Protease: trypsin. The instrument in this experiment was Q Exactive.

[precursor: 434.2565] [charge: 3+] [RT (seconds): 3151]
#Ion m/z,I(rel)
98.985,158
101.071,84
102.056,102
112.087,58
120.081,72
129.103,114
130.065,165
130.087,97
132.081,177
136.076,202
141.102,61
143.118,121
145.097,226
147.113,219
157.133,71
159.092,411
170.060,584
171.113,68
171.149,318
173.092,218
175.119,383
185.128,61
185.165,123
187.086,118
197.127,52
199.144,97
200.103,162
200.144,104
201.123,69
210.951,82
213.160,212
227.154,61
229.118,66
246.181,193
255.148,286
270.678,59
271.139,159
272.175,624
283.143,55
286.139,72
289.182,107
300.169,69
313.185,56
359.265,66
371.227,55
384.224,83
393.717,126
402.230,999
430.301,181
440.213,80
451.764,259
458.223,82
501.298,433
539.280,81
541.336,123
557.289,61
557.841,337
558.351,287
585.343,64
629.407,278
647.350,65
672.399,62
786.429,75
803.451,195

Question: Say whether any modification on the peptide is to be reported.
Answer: No, none to report.

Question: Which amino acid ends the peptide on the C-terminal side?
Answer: R = arginine.

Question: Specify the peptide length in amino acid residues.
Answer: A total of 10 residues.

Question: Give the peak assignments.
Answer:
  175.12 y1
  289.18 y4++
  803.45 y6
  402.23 y6++
  451.76 y7++
  501.30 y8++
  557.84 y9++
  300.17 b2
  786.43 y6-NH3
  393.72 y6-NH3++
  272.18 a2
  102.06 immonium E
  112.09 immonium R-NH3
  120.08 immonium F
  159.09 immonium W

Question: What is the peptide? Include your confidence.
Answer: WIVVPEVFRR
Assignment confidence: very strong, 99%
Competing matches: none
Apparently also in the isolation window: TAVVEGLAQAIVK (3+, m/z 433.59): y1 147.11, b2 173.09, y2 246.18, y3 359.27, b4 371.23, y4 430.30, b6 557.29